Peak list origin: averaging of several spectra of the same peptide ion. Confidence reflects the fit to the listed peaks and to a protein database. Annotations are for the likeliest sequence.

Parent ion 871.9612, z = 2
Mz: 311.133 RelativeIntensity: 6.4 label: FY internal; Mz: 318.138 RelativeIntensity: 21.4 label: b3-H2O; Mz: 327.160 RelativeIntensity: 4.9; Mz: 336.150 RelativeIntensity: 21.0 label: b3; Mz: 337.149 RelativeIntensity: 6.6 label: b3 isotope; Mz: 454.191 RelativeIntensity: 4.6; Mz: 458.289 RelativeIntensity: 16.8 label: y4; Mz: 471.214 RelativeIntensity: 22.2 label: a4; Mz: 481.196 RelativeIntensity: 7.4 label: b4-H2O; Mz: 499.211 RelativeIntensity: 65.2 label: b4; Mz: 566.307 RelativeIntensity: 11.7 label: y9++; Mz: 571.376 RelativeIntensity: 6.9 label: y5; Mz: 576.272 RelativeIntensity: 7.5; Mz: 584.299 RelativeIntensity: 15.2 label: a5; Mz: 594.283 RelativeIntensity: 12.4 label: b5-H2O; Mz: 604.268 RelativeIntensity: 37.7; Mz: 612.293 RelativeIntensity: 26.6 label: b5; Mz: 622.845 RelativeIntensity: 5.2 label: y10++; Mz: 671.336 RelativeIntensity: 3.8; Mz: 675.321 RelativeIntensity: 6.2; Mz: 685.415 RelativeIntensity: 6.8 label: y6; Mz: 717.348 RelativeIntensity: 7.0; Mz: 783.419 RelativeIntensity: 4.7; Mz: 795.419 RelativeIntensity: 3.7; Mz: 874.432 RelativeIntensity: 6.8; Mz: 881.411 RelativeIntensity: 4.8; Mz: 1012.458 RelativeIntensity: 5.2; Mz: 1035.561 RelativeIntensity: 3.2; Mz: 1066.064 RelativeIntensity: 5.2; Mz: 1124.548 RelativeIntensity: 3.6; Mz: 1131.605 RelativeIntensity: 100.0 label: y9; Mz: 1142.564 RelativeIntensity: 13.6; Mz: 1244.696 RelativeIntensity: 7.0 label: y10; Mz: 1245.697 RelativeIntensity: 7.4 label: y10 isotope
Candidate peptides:
  STFYIPYWNLPLTK (very likely, 90%)
Monoisotopic mass: 1741.9079 Da; Explained intensity: 75%

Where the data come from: In terms of species, the sample is from Zea mays. Ions fragmented via CID.